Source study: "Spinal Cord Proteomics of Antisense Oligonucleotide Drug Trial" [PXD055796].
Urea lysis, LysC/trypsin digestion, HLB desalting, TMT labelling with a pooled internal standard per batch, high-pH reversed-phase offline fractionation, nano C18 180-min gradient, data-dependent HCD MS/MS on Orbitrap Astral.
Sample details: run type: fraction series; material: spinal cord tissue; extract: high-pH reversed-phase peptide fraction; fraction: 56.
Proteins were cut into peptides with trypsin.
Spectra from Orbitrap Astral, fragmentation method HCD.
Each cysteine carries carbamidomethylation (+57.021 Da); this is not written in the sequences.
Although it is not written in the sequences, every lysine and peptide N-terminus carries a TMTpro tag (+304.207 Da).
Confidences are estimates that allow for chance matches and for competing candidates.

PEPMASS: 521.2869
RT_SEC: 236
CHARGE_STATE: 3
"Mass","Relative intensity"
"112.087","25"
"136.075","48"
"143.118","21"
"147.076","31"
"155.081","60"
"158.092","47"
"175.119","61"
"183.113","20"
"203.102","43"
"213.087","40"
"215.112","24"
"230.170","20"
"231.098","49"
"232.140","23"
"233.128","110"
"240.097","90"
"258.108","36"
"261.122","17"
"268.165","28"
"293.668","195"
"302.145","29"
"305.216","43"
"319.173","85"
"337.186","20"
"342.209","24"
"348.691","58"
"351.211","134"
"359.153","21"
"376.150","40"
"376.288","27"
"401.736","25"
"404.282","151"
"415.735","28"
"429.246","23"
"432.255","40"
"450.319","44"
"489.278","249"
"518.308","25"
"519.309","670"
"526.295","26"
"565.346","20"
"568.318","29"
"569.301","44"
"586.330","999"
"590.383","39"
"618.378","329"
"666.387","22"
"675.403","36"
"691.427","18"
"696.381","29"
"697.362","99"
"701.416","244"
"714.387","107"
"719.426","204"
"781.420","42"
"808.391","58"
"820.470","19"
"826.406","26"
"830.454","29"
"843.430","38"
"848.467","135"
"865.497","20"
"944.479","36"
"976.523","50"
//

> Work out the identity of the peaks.
586.330,y6
519.309,b2
618.378,b3
489.278,y5
701.416,b4-18
719.426,b4
293.668,y6^2
404.282,b1
848.467,b5
714.387,y7
697.362,y7-17
240.097,EQ-18 internal
319.173,y3
175.119,y1
155.081,PG internal
348.691,y7-18^2
976.523,b6
231.098,TE internal
158.092,y1-17
569.301,y6-17
305.216,tag ion
203.102,TE-28 internal
432.255,y4
213.087,TE-18 internal
590.383,a3
843.430,y8
258.108,EQ internal
944.479,y9
696.381,y7-18
830.454,b5-18
568.318,y6-18
302.145,y3-17
268.165,PGL internal
376.288,a1
826.406,y8-17
112.087,immonium R-17
215.112,y2-17
232.140,y2
359.153,TEQ internal
820.470,a5
691.427,a4

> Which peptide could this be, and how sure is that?
VDVTEQPGLSGR
Confidence in the match: secure